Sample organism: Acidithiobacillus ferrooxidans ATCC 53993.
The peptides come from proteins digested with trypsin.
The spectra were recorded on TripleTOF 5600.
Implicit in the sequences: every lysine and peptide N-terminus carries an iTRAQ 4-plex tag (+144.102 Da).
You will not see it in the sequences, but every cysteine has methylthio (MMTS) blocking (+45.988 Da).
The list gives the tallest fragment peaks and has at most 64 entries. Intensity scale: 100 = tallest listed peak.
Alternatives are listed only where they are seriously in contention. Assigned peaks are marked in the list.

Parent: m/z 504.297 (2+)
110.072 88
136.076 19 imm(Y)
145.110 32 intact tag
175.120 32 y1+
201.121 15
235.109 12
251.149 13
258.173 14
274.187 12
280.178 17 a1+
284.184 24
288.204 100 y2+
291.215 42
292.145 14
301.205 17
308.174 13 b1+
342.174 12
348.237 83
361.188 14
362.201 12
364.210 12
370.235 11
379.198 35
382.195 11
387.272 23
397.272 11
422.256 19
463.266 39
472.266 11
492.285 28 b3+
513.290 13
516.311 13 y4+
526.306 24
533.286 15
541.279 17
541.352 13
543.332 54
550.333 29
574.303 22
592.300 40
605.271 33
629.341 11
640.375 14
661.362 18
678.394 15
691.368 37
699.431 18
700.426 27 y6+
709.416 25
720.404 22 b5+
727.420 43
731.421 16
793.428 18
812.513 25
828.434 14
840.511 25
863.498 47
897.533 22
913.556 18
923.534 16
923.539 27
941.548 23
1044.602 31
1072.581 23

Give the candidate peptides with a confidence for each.
1) YALIDIR [good]
Probably co-isolated: RIEPSLTMLHVEDGK [z=4] - y1+ = 291.215, y2+ = 348.237, y3+ = 463.266, b5+ = 727.420, y6+ = 828.434, b7+ = 941.548